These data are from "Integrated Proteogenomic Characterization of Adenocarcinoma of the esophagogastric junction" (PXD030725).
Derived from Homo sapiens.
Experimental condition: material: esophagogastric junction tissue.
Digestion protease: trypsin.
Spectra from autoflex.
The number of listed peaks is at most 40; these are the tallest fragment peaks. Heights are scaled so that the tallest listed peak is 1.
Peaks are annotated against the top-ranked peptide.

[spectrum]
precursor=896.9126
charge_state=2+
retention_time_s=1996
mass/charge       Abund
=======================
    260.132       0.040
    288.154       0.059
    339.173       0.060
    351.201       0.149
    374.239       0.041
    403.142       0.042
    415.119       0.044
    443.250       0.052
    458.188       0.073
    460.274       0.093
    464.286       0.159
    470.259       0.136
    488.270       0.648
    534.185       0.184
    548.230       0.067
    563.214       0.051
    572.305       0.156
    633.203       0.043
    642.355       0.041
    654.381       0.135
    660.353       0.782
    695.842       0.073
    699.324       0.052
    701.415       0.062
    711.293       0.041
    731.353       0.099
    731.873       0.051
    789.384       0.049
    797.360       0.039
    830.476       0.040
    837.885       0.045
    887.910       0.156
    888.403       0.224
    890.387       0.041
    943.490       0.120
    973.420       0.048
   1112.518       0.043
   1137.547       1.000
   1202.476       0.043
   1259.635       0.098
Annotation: 351.201 [y3+], 464.286 [y4+], 943.490 [y8+], 1259.635 [y11+], 695.842 [y12++], 731.353 [y13++], 403.142 [b4+], 534.185 [b5+], 887.910 [precursor-H2O++], 888.403 [precursor-NH3++]
Putative peptide: ESDAMSTQDQHVLFGK [fairly high, 90%]
Modified residues: none
Formula: C75H117N21O28S
Theoretical neutral mass: 1791.8098 Da
Precursor mass error: +0.5 ppm
Matched intensity: 24%
Cleavages seen: 6 of 15
Protein: A-kinase anchor protein 9 (AKAP9, Q99996)
Residues whose order the peaks leave open: E1-D3, S6-Q8, D9-V12, F14-K16